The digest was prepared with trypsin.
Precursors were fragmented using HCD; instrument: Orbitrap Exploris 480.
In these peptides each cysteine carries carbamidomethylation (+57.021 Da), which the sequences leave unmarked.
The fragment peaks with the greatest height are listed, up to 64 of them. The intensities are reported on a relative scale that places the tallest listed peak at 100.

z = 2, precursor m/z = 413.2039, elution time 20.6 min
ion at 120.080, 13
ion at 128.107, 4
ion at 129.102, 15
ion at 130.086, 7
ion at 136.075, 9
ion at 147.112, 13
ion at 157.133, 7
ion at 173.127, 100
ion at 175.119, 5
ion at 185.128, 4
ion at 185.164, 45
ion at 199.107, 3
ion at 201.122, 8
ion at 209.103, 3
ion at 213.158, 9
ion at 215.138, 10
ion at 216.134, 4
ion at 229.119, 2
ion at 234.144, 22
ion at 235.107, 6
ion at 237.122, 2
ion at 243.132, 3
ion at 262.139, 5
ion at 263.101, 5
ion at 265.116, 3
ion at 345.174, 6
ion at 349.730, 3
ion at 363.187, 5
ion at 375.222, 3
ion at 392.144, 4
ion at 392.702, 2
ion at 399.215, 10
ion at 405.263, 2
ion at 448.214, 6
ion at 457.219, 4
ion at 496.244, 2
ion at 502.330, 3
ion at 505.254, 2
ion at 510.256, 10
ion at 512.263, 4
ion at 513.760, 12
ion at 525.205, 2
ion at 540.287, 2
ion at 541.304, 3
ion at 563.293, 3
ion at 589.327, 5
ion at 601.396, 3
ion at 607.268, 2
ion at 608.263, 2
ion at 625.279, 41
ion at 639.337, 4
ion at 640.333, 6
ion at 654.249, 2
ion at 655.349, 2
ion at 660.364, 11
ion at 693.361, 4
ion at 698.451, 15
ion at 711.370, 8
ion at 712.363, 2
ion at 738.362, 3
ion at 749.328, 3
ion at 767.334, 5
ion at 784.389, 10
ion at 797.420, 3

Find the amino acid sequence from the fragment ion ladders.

For the precursor at m/z 413.2039 in charge state 2+, the neutral mass is 824.393 Da.

The y ladder begins at 19.018 (water plus a proton) and is read from the C-terminus:
y1 147.112: +128.094 = K
y2 234.144: +87.032 = S
y3 363.187: +129.043 = E
y4 510.256: +147.069 = F
y5 625.279: +115.023 = D
y6 738.362: +113.083 = L/I
Last y ion to whole peptide (MH+): 87.04 = S

The peptide matched here is SIDFESK; its mass is calculated as 824.392 Da. Note that the steps do not separate L from I.

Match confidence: 0.99
Ion assignments: 120.080 immonium F, 129.102 y1-H2O, 130.086 y1-NH3, 147.112 y1, 173.127 a2, 201.122 b2, 216.134 y2-H2O, 229.119 int ID, 234.144 y2, 235.107 int DF-CO, 263.101 int DF, 345.174 y3-H2O, 363.187 y3, 392.144 int DFE, 510.256 y4, 607.268 y5-H2O, 625.279 y5, 738.362 y6